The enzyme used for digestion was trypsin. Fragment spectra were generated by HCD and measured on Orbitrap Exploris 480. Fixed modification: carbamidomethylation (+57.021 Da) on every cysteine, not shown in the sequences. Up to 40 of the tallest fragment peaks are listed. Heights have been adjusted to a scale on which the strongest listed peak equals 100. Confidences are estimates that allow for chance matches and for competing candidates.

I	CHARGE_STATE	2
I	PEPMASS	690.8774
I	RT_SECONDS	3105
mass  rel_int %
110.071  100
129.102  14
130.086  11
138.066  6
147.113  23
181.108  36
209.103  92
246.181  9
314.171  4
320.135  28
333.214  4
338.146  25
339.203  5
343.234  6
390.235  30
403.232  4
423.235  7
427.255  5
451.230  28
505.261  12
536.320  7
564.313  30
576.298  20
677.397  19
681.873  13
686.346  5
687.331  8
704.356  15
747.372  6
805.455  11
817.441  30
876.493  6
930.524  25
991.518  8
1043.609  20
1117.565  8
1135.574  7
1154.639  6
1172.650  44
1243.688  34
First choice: HAELLLQADGSVK
Certainty: 99%
Calculated mass: 1379.7409 Da; Precursor error: -0.5 ppm; Share of listed intensity explained: 98%; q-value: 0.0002; Neutral mass: 1379.740 Da
Annotated peaks: 147.113 [y1] | 246.181 [y2] | 333.214 [y3] | 390.235 [y4] | 505.261 [y5] | 576.298 [y6] | 704.356 [y7] | 817.441 [y8] | 930.524 [y9] | 1043.609 [y10] | 1172.650 [y11] | 1243.688 [y12] | 209.103 [b2] | 338.146 [b3] | 451.230 [b4] | 564.313 [b5] | 677.397 [b6] | 339.203 [b6++] | 805.455 [b7] | 403.232 [b7++] | 876.493 [b8] | 991.518 [b9] | 1135.574 [b11] | 129.102 [y1-H2O] | 130.086 [y1-NH3] | 686.346 [y7-H2O] | 687.331 [y7-NH3] | 1154.639 [y11-H2O] | 320.135 [b3-H2O] | 1117.565 [b11-H2O] | 181.108 [a2] | 423.235 [a4] | 536.320 [a5] | 681.873 [precursor-H2O++] | 314.171 [internal AEL] | 427.255 [internal AELL] | 110.071 [imm H]